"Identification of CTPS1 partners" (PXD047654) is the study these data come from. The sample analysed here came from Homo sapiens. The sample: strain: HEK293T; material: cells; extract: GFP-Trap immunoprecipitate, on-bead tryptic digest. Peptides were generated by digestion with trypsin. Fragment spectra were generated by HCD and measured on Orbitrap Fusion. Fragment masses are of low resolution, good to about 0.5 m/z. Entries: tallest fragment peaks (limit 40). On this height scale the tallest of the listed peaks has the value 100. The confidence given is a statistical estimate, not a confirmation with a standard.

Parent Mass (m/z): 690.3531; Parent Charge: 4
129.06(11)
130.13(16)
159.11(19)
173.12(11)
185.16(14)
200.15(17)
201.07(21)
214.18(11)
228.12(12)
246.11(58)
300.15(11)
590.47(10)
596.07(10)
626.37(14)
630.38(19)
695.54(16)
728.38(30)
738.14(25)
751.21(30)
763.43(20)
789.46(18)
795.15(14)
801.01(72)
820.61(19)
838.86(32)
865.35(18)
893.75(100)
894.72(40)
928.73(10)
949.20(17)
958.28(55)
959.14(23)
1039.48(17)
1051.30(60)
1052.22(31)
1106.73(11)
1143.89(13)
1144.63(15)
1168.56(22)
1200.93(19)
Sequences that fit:
  MNINGQWEGEVNGRKGLFPFTHVK: 90%
Modified residues: none
Precursor mass error: +0.9 ppm
Residues the ladder does not order: M1-I3, G5-Q6, E10-V11, N12-F18, P19-K24
Labelled peaks: 129.06 -> y1-H2O+, 130.13 -> y1-NH3+, 159.11 -> Imm-W, 228.12 -> y2-H2O+ or b2-H2O+, 246.11 -> y2+ or b2+, 596.07 -> y16+++, 728.38 -> y6+, 751.21 -> y13++, 838.86 -> y22+++ or b22+++, 865.35 -> y15++, 893.75 -> y16++, 949.20 -> y17-H2O++, 958.28 -> y17++, 1051.30 -> y18++, 1143.89 -> y20++, 1200.93 -> y21++